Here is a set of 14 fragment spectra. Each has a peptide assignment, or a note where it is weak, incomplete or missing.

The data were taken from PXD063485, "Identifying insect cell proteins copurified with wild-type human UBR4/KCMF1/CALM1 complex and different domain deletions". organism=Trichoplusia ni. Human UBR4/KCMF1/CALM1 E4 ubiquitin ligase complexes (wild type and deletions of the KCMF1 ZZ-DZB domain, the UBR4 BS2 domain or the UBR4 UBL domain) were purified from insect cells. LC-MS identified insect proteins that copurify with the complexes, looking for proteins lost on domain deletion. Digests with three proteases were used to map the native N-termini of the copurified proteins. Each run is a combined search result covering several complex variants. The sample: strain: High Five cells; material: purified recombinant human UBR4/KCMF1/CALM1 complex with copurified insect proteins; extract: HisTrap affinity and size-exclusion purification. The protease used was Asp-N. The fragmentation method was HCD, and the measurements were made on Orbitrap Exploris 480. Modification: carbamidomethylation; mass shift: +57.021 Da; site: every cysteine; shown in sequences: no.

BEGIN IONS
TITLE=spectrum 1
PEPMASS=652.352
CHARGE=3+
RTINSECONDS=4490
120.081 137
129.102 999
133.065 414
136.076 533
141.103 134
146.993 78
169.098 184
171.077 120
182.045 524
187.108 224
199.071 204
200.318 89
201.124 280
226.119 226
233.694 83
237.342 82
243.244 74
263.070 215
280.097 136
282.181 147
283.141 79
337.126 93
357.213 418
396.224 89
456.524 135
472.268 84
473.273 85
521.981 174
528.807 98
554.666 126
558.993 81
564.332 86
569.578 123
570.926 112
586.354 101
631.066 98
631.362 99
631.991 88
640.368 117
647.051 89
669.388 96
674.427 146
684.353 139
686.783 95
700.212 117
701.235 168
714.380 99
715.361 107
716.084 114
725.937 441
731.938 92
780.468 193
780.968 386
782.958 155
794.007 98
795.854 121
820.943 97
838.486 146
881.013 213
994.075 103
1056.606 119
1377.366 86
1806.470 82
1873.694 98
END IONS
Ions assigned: {"199.071": "b2-CH4SO", "263.070": "b2", "357.213": "y3", "472.268": "y8++", "528.807": "y9++", "586.354": "y5", "684.353": "y6-NH3", "725.937": "y13++", "782.958": "y14++", "1056.606": "y9"}
Candidate sequences:
* DM[Oxidation]QNPALILNKDTKPQL (90%)

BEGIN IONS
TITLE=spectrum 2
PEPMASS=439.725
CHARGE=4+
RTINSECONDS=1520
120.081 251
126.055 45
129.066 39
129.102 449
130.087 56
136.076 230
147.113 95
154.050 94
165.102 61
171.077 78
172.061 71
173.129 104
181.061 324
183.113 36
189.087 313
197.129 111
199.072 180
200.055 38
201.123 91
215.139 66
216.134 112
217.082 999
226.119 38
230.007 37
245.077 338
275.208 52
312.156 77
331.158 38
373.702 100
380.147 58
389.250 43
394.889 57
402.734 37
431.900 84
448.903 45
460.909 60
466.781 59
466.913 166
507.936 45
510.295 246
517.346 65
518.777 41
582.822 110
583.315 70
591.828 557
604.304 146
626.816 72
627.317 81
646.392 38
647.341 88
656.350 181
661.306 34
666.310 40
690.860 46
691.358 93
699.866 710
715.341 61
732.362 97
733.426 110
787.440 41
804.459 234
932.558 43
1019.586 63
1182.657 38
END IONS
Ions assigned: {"129.102": "y1-H2O", "130.087": "y1-NH3", "136.076": "immonium Y", "147.113": "y1", "173.129": "int IS-CO", "183.113": "int IS-H2O", "201.123": "int IS", "216.134": "y5+++", "217.082": "a2", "245.077": "b2", "275.208": "y2", "380.147": "int SEY", "389.250": "y3", "394.889": "y10+++", "402.734": "y7++", "466.781": "y8++", "466.913": "y12+++", "510.295": "y9++", "517.346": "y4", "582.822": "y10-H2O++", "583.315": "y10-NH3++", "591.828": "y10++", "646.392": "y5", "647.341": "y11-H2O++", "656.350": "y11++", "690.860": "y12-H2O++", "691.358": "y12-NH3++", "699.866": "y12++", "733.426": "y6", "787.440": "y7-NH3", "804.459": "y7", "932.558": "y8", "1019.586": "y9", "1182.657": "y10"}
Candidate sequences:
* DEISEYSKASEKNKK (99%)

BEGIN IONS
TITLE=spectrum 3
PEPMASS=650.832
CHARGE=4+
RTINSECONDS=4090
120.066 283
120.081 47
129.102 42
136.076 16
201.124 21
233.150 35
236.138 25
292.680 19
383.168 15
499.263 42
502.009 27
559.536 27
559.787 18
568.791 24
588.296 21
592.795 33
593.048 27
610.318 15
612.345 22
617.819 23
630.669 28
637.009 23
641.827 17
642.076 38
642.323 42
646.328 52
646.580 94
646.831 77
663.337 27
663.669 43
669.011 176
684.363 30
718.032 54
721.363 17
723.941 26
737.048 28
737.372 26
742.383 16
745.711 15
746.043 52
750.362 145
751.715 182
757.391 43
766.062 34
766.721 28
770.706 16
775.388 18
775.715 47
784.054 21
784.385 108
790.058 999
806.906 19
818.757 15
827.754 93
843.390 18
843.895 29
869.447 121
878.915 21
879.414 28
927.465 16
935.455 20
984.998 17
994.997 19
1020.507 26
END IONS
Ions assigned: {"120.066": "y1", "120.081": "immonium F", "136.076": "immonium Y", "233.150": "y2", "383.168": "b4-NH3", "499.263": "b5", "568.791": "y20++++", "612.345": "b6", "630.669": "b17+++", "646.328": "precursor-H2O++++", "646.580": "precursor-NH3++++", "646.831": "precursor-NH3++++ 13C", "669.011": "b18+++", "718.032": "b19+++", "751.715": "b20+++", "790.058": "b21+++", "806.906": "y13-H2O++", "827.754": "b22+++", "869.447": "b9"}
Candidate sequences:
* DGRAVLAADTHHRVRAYDFTDLT (90%)

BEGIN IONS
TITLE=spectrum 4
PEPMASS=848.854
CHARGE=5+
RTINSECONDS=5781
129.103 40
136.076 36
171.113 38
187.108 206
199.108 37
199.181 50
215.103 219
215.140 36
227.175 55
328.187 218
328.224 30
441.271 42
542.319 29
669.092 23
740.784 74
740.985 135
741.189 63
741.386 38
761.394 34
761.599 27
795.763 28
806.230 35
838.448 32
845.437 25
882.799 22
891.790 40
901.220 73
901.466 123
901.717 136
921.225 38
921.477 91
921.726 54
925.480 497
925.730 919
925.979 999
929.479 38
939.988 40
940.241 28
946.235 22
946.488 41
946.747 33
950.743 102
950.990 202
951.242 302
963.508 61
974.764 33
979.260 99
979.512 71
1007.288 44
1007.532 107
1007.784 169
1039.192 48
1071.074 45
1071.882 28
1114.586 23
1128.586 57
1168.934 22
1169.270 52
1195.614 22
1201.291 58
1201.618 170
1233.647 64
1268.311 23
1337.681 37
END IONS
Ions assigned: {"136.076": "immonium Y", "187.108": "a2", "215.103": "b2", "328.187": "b3", "328.224": "int IIT", "441.271": "b4", "542.319": "b5", "845.437": "precursor-NH3^5", "891.790": "y20+++", "929.479": "y21+++", "963.508": "y14++", "1071.074": "y16++", "1071.882": "y25+++", "1114.586": "y26+++", "1128.586": "y17++", "1168.934": "y27+++", "1169.270": "y27+++ 13C", "1201.291": "y28+++", "1201.618": "b21++", "1233.647": "y29+++"}
Candidate sequences:
* DVIITPPYKVDNVLCEKDSKSYNYIKKFVERHWR (90%)

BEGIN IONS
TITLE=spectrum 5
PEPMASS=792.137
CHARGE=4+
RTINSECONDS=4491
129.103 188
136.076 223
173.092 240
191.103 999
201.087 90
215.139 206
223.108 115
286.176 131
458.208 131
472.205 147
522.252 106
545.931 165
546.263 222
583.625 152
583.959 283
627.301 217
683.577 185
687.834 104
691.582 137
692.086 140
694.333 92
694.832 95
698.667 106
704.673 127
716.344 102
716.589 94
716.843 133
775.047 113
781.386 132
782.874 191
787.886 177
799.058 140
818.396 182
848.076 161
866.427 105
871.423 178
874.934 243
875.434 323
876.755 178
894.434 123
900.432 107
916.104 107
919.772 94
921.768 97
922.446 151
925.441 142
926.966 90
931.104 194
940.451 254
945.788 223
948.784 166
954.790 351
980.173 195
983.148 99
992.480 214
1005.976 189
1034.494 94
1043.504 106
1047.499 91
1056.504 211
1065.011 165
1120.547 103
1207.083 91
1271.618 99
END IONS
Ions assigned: {"136.076": "immonium Y", "173.092": "y2-H2O", "191.103": "y2", "201.087": "int AE", "215.139": "int LT", "286.176": "y3-H2O", "472.205": "b8++", "522.252": "b14+++", "545.931": "b15+++", "546.263": "b15+++ 13C", "583.625": "b16+++", "583.959": "b16+++ 13C", "627.301": "b17+++", "704.673": "b19+++", "782.874": "b14++", "787.886": "precursor-NH3++++", "818.396": "b15++", "866.427": "b16-NH3++", "874.934": "b16++", "875.434": "b16++ 13C", "876.755": "b24+++", "931.104": "b25+++", "940.451": "b17++", "954.790": "b26+++", "992.480": "b27+++", "1005.976": "b18++", "1047.499": "b19-H2O++", "1120.547": "b20++"}
Candidate sequences:
* DGRSFENHLSGRAHAIMMTKTAESYALTA (90%)

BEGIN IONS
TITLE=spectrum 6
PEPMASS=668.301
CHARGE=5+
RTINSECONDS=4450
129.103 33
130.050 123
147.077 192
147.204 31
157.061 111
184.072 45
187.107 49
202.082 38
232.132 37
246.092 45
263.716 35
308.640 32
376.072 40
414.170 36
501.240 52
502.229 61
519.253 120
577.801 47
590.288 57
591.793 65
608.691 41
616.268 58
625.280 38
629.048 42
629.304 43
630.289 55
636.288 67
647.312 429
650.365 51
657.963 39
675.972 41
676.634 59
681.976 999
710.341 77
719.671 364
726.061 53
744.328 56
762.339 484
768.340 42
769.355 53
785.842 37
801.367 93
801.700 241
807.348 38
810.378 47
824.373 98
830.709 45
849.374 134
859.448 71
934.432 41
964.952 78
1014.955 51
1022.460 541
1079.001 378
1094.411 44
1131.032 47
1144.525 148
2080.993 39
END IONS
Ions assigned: {"130.050": "y1-NH3", "147.077": "y1", "184.072": "int NS-H2O", "187.107": "a2", "202.082": "int NS", "246.092": "int MN", "501.240": "y4-H2O", "502.229": "y4-NH3", "519.253": "y4", "590.288": "y5", "591.793": "b9++", "629.304": "y6-H2O", "630.289": "y6-NH3", "647.312": "y6", "681.976": "b16+++", "719.671": "b17+++", "744.328": "y7-H2O", "762.339": "y7", "801.367": "b19+++", "801.700": "b19+++ 13C", "849.374": "y8", "859.448": "b7", "964.952": "b15++", "1022.460": "b16++", "1079.001": "b17++", "1144.525": "b18++"}
Candidate sequences:
* DVVRNFQWHMERSQDDIMNSSDGARESQ (90%)

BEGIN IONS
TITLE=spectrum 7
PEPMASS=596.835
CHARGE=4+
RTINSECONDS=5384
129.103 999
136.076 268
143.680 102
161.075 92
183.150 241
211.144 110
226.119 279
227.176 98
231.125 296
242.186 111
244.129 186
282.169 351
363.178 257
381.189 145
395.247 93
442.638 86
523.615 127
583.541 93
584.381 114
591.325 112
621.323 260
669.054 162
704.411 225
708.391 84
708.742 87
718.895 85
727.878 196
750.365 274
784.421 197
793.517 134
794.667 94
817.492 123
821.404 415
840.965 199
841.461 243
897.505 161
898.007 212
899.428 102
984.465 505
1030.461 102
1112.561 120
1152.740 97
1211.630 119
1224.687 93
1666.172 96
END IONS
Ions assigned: {"136.076": "immonium Y", "183.150": "int PI-CO", "211.144": "int PI", "226.119": "b2-H2O", "227.176": "int II", "242.186": "int LK", "244.129": "b2", "363.178": "b3-H2O", "381.189": "b3", "591.325": "b5", "621.323": "y5", "704.411": "b6", "727.878": "y12++", "750.365": "y6", "784.421": "y13++", "817.492": "b7", "821.404": "y7", "840.965": "y14++", "841.461": "y14++ 13C", "897.505": "y15++", "898.007": "y15++ 13C", "984.465": "y8", "1112.561": "y9", "1211.630": "y10"}
Candidate sequences:
* DKHPIIILKDVKYAELRAMM (99%)

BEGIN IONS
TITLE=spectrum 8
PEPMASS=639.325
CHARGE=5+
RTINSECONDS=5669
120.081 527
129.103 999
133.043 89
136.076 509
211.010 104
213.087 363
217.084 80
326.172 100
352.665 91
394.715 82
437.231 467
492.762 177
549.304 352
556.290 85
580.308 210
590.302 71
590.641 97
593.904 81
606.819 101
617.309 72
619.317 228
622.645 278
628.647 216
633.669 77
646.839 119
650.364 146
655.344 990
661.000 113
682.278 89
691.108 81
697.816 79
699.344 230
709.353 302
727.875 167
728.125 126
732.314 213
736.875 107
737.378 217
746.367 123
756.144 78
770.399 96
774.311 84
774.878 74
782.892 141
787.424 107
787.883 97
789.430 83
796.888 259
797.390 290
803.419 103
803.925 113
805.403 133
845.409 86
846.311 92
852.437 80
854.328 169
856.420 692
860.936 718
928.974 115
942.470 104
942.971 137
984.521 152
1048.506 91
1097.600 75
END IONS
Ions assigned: {"120.081": "immonium F", "133.043": "immonium C(cam)", "136.076": "immonium Y", "213.087": "int PD", "326.172": "int PDI", "437.231": "y10+++", "492.762": "y7++", "549.304": "y8++", "580.308": "y4", "606.819": "y9++", "628.647": "b15+++", "655.344": "y10++", "661.000": "b16+++", "699.344": "b17+++", "709.353": "y5", "727.875": "y11-H2O++", "736.875": "y11++", "746.367": "b12++", "787.883": "b13-H2O++", "796.888": "b13++", "797.390": "b13++ 13C", "856.420": "y6", "860.936": "b14++", "942.470": "b15++", "942.971": "b15++ 13C", "984.521": "y7", "1048.506": "b17++", "1097.600": "y8"}
Candidate sequences:
* DGLFLRCCRELATKYPDIKFEERYL (90%)

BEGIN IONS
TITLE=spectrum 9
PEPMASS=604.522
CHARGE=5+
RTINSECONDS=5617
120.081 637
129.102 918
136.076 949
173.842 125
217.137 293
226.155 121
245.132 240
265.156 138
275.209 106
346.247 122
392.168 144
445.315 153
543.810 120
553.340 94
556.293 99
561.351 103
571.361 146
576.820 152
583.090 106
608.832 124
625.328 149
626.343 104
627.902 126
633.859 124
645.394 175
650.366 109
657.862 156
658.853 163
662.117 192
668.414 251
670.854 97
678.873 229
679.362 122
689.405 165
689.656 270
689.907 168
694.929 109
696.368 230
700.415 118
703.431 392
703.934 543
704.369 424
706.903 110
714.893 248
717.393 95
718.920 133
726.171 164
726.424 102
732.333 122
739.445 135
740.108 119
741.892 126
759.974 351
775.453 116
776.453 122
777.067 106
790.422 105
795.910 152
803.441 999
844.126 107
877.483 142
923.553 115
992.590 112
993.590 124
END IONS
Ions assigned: {"120.081": "immonium F", "129.102": "y1-H2O", "136.076": "immonium Y", "217.137": "a2", "245.132": "b2", "275.209": "y2", "346.247": "y3", "445.315": "y4", "576.820": "y10++", "714.893": "y12++", "795.910": "b13++", "877.483": "y8"}
Candidate sequences:
* MLMPKQNRVSIYEYLFKEGVM[Oxidation]VAKK (75%)
* MLM[Oxidation]PKQNRVSIYEYLFKEGVMVAKK (10%)
Localization is not certain.

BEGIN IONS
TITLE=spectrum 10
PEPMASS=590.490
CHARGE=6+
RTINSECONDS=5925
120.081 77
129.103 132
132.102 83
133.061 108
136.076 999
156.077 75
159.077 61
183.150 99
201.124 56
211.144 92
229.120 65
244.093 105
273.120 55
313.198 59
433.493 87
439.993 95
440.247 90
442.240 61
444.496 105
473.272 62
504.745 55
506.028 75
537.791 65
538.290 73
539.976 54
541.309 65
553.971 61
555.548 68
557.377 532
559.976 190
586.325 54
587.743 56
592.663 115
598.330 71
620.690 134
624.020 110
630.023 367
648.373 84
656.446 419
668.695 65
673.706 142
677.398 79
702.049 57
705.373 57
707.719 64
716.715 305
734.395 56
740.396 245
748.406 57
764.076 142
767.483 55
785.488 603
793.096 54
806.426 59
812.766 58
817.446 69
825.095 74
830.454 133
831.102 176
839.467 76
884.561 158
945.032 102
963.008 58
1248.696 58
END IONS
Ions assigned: {"132.102": "y1", "136.076": "immonium Y", "159.077": "int TG", "183.150": "int PL-CO", "201.124": "int VE-CO", "211.144": "int PL", "229.120": "int VE", "273.120": "int ASGG", "313.198": "int VGR", "442.240": "int EVGR", "557.377": "y5", "559.976": "b15+++", "630.023": "b17+++", "656.446": "y6", "673.706": "b18+++", "716.715": "b19+++", "740.396": "b20+++", "764.076": "b21+++", "767.483": "y7-H2O", "785.488": "y7", "830.454": "b15-H2O++", "831.102": "b24+++", "839.467": "b15++", "884.561": "y8", "1248.696": "y12"}
Candidate sequences:
* DRKANVEHRAKTGLTPLMEAASGGYVEVGRVLL (90%)

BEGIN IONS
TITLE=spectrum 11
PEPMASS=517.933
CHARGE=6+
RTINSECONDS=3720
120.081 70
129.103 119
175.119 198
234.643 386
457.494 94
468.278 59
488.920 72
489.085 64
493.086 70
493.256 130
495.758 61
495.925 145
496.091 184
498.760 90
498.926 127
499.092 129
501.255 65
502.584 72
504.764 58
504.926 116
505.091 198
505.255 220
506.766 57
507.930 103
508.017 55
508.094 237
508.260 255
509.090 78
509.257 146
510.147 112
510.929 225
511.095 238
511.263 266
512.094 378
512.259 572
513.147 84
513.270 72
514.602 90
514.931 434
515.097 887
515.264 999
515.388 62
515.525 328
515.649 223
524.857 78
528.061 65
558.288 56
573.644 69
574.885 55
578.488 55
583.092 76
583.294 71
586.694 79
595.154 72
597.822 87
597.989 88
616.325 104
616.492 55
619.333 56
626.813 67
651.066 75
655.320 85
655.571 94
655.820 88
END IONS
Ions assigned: {"175.119": "y1", "234.643": "y3++", "468.278": "y3", "498.760": "y22^6", "498.926": "y22^6 13C", "499.092": "y22^6 13C2", "514.602": "y12+++", "514.931": "precursor-H2O^6", "515.097": "precursor-NH3^6", "515.264": "precursor-NH3^6 13C"}
Candidate sequences:
* DERYRERRDREPPPPERERDHRR (60%)

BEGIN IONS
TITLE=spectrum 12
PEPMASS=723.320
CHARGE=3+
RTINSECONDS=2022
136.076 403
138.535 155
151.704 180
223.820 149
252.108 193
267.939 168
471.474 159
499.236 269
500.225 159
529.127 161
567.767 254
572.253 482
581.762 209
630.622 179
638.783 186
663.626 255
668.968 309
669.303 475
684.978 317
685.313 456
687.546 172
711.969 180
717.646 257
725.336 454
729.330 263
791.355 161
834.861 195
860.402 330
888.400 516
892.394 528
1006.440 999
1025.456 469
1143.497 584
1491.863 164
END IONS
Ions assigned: {"136.076": "immonium Y", "252.108": "int HN", "500.225": "b6", "572.253": "y8++", "581.762": "b11++", "638.783": "b12++", "684.978": "y17+++", "685.313": "y17+++ 13C", "717.646": "precursor-NH3+++", "725.336": "b8", "729.330": "y5", "834.861": "y12++", "860.402": "a9", "888.400": "b9", "892.394": "y6", "1006.440": "y7", "1025.456": "b10", "1143.497": "y8"}
Candidate sequences:
* DGRGGGPQYHHNYNNYRY (90%)

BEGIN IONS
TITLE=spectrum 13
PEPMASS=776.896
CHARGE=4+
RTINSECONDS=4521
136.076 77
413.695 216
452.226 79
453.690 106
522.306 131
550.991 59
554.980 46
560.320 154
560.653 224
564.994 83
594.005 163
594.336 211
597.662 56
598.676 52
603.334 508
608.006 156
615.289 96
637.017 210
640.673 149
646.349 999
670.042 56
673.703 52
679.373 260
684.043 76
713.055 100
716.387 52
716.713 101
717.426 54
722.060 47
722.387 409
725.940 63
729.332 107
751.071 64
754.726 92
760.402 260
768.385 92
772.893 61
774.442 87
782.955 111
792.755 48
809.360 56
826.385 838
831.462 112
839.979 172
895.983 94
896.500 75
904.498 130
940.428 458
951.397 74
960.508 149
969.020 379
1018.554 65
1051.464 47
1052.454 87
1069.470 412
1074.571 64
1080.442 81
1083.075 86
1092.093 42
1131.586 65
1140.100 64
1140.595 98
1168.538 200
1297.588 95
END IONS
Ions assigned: {"136.076": "immonium Y", "413.695": "y6++", "452.226": "y3", "522.306": "b14+++", "560.320": "b15+++", "560.653": "b15+++ 13C", "603.334": "b16+++", "615.289": "y4", "646.349": "b17+++", "679.373": "b18+++", "717.426": "b13-NH3++", "722.387": "b19+++", "725.940": "b13++", "729.332": "y5", "760.402": "b20+++", "774.442": "b14-NH3++", "782.955": "b14++", "792.755": "b21+++", "809.360": "y6-NH3", "826.385": "y6", "831.462": "b15-NH3++", "839.979": "b15++", "895.983": "b16-NH3++", "904.498": "b16++", "940.428": "y7", "960.508": "b17-NH3++", "969.020": "b17++", "1018.554": "b18++", "1051.464": "y8-H2O", "1052.454": "y8-NH3", "1069.470": "y8", "1074.571": "b19-NH3++", "1083.075": "b19++", "1131.586": "b20-NH3++", "1140.100": "b20++", "1140.595": "b20++ 13C", "1168.538": "y9", "1297.588": "y10"}
Candidate sequences:
* DVRSNRVRALLGLNNEEVENPNYRNY (90%)

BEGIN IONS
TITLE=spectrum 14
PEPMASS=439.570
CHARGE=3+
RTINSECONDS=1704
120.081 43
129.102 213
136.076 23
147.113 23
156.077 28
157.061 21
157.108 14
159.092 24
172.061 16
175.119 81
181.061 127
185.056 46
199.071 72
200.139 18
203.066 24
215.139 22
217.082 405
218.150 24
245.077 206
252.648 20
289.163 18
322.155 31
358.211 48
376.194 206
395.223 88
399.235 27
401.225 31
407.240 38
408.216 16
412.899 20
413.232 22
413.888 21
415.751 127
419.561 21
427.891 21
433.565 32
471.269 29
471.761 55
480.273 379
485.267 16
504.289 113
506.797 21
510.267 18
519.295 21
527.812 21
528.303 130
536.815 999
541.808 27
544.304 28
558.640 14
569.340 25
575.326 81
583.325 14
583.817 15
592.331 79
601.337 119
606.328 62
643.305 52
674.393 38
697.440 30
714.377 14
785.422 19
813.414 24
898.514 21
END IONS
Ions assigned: {"157.108": "y1-H2O", "175.119": "y1", "200.139": "int AK", "217.082": "a2", "245.077": "b2", "252.648": "y4++", "289.163": "y2", "322.155": "b5++", "358.211": "y9+++", "376.194": "y3", "399.235": "int LER", "401.225": "y10+++", "407.240": "y7-NH3++", "415.751": "y7++", "433.565": "precursor-H2O+++", "471.269": "y8-H2O++", "471.761": "y8-NH3++", "480.273": "y8++", "504.289": "y4", "527.812": "y9-H2O++", "528.303": "y9-NH3++", "536.815": "y9++", "575.326": "y5", "592.331": "y10-H2O++", "601.337": "y10++", "643.305": "b5", "674.393": "y6", "813.414": "b7"}
Candidate sequences:
* DELERVAKSNR (99%)